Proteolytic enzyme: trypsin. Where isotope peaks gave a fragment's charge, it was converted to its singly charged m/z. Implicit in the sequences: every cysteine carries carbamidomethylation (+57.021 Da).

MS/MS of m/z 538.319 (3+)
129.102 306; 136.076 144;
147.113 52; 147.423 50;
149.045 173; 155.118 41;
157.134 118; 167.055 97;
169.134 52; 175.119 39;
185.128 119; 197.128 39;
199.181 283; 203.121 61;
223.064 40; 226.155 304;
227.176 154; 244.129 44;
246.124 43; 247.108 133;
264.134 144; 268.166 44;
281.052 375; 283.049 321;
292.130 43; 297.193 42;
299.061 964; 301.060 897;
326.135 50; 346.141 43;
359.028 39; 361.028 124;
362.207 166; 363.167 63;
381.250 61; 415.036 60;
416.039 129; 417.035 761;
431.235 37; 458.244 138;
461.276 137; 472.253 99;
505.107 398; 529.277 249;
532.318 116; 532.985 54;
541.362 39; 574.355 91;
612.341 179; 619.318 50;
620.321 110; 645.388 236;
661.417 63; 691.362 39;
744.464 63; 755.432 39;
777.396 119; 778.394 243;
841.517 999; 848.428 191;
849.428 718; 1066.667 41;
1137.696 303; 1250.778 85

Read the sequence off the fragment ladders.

At charge 3+, a precursor m/z of 538.319 gives a neutral mass of 1611.935 Da.

Starting from water plus a proton (19.018), the y series reads from the C-terminus:
y1 147.113: +128.095 = K
y3 362.207: +215.094 = a gap that fits N + T, or Q + S (order open)
y4 461.276: +99.069 = V
y5 574.355: +113.079 = L/I
y6 645.388: +71.033 = A
y7 744.464: +99.076 = V
y8 841.517: +97.053 = P
y10 1066.667: +225.150 = a gap that fits K + P (order open)
y11 1137.696: +71.029 = A
y12 1250.778: +113.082 = L/I
Subtracting the last y ion from MH+: 362.16 = an open gap

From a start of one proton (1.007), the b ions read from the N-terminal end:
b2 292.130: +291.123 = a gap that fits Q + Y (order open)
b3 363.167: +71.037 = A

What the steps support is [291.123 Da]ALA[225.150 Da]PVALV[215.094 Da]K; they leave the rest open. L stands for leucine or isoleucine, which have the same mass.

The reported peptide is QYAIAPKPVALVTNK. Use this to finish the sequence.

QY accounts for the 291.123 gap (calc. 291.122).
PK accounts for the 225.150 gap (calc. 225.148).
TN accounts for the 215.094 gap (calc. 215.091).
Total: 1611.935 Da calculated, 1611.935 Da from the precursor.

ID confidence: 99%
Peaks accounted for: 841.517 y8 | 129.102 y1-H2O | 1137.696 y11 | 529.277 b5-H2O | 645.388 y6 | 362.207 y3 | 264.134 a2 | 136.076 imm. Y | 458.244 b4-H2O | 461.276 y4 | 532.318 p-H2O+++ | 574.355 y5 | 1250.778 y12 | 661.417 y13++ | 363.167 b3 | 744.464 y7 | 381.250 PVAL internal | 147.113 y1 | 244.129 y2-NH3 | 268.166 PVA internal | 292.130 b2 | 346.141 b3-NH3 | 297.193 APK internal | 1066.667 y10